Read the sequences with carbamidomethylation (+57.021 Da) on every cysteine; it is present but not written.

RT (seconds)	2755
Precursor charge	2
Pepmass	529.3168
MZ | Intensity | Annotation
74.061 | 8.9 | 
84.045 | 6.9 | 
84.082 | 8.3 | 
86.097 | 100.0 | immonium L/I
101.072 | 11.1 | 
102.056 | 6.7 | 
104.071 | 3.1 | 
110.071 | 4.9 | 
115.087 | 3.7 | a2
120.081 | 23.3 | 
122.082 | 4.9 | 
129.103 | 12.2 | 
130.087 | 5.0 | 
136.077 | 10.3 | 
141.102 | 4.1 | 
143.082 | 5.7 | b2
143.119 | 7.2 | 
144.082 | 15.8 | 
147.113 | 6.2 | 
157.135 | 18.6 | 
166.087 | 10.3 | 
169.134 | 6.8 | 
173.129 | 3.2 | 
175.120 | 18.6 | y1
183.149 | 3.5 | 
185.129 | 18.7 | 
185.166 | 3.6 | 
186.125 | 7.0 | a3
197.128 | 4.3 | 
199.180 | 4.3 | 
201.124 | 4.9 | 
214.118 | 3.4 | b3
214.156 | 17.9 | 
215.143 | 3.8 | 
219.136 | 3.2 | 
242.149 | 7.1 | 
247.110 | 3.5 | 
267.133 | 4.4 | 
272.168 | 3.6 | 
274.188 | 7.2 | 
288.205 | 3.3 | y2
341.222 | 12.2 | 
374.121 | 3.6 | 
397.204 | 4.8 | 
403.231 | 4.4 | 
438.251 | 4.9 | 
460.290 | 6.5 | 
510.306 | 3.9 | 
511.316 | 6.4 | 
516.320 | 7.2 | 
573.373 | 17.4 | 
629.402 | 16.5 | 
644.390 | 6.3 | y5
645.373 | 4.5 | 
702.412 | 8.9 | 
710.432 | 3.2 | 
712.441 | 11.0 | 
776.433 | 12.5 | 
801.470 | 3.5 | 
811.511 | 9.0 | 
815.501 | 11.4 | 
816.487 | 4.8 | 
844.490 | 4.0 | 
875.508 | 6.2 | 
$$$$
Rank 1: AAASLAWVLR (leaning, 70%)

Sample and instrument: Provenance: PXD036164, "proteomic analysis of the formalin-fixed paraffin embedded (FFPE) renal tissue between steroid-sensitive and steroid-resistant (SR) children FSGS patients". Sample origin: Homo sapiens. Sample conditions: material: kidney biopsy, formalin-fixed paraffin-embedded; clinical group: focal segmental glomerulosclerosis (children). Protein digestion was performed with trypsin. The spectra come from Q Exactive HF, and fragmentation was by HCD.